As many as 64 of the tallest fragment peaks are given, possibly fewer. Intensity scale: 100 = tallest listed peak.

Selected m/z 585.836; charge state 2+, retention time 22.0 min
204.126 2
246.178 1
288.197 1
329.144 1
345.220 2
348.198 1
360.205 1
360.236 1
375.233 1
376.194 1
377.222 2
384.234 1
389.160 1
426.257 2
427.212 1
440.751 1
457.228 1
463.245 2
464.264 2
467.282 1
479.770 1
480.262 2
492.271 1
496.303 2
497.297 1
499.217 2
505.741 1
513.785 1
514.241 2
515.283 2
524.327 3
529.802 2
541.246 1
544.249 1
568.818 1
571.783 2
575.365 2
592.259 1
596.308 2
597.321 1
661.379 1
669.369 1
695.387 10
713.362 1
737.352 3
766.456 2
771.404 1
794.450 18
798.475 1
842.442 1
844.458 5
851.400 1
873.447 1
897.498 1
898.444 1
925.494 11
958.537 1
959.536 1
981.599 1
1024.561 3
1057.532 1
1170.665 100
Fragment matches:
- y2 +VK, 246.178
- y3 +M, 377.222
- y5 +VV, 575.365
- y8 +PGD, 844.458
- b6, 596.308
- b7 +V, 695.387
- b7(2+), 348.198
- b8 +V, 794.450
- b9 +M, 925.494
- b9(2+), 463.245
- b10 +V, 1024.561
- y9-NH3(2+), 492.271
- b5-NH3, 464.264
- a8, 766.456
- a9, 897.498
- prec, 1170.665
Proposed sequence: AVRPGDVVMVK [99%]
Modified residues: none | Calculated monoisotopic mass: 1169.6591 Da | Share of listed intensity explained: 71% | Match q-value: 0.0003 | Protein: UDP-N-acetylmuramoyl-tripeptide--D-alanyl-D-alanine ligase (murF, Q57C74) | Residues: 446-456 | Residues whose order the peaks leave open: A1-R3, P4-D6

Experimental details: The sample under study is from Brucella abortus. Sample details: material: cell lysate; extract: Strep-tag affinity pull-down of MpcA (MagStrep XT beads). The digestion used trypsin. Instrument = timsTOF Pro.